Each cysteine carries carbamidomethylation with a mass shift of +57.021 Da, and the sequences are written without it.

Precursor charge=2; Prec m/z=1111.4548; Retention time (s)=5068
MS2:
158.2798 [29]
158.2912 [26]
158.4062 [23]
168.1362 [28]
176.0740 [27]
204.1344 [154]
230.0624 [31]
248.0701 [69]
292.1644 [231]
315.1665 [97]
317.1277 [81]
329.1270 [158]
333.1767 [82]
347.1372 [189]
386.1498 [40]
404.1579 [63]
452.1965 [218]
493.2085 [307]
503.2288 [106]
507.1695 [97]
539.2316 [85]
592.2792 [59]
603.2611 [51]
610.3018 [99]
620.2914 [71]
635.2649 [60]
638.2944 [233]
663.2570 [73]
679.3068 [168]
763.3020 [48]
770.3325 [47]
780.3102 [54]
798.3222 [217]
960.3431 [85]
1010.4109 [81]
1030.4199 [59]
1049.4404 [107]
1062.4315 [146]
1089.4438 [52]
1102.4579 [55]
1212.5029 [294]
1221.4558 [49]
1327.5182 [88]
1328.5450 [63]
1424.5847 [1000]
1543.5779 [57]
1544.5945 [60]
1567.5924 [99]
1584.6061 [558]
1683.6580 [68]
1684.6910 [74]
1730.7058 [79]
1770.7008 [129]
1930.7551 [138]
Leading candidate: YKCSVCPDYD[-18.0106]LCSVCEGK, 85%
Elemental formula: C92H140N24O32S4 | Calculated mass: 2220.8948 Da | Precursor mass error: +0.1 ppm | Protein match: Sequestosome-1 (SQSTM1, Q13501) | Residues: 140-157 | Measured neutral mass: 2220.895 Da
Fragment assignments: 204.13 y2 | 248.07 internal-CS | 292.16 b2 | 315.17 y3-H2O | 329.13 internal-CSV-H2O | 333.18 y3 | 347.14 internal-CSV | 452.20 b3 | 493.21 y4 | 507.17 internal-CSVC | 539.23 b4 | 592.28 y5 | 610.30 a5 | 620.29 b5-H2O | 638.29 b5 | 679.31 y6 | 763.30 b12-H2O++ | 770.33 a6 | 780.31 b6-H2O | 798.32 b6 | 1010.41 b8 | 1049.44 y9 | 1102.46 prec-H2O++ | 1212.50 y10 | 1327.52 y11 | 1424.58 y12 | 1543.58 b12 | 1544.59 b12 13C | 1567.59 y13-NH3 | 1584.61 y13 | 1683.66 y14 | 1770.70 y15 | 1930.76 y16

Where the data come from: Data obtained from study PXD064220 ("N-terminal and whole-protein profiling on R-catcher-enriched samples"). The sample comes from Homo sapiens. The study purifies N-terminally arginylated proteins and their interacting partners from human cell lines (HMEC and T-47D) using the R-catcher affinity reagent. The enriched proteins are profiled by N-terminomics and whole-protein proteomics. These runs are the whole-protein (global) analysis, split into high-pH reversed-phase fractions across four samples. Experimental condition: material: cell line lysate, R-catcher-enriched proteins; treatment: R-catcher pull-down (N-terminal arginylation binder); extract: whole-protein tryptic digest, high-pH RPLC fractionated; fraction: high-pH fraction 10. Protein cleavage by trypsin. The instrument was Q Exactive, and the fragmentation method was HCD.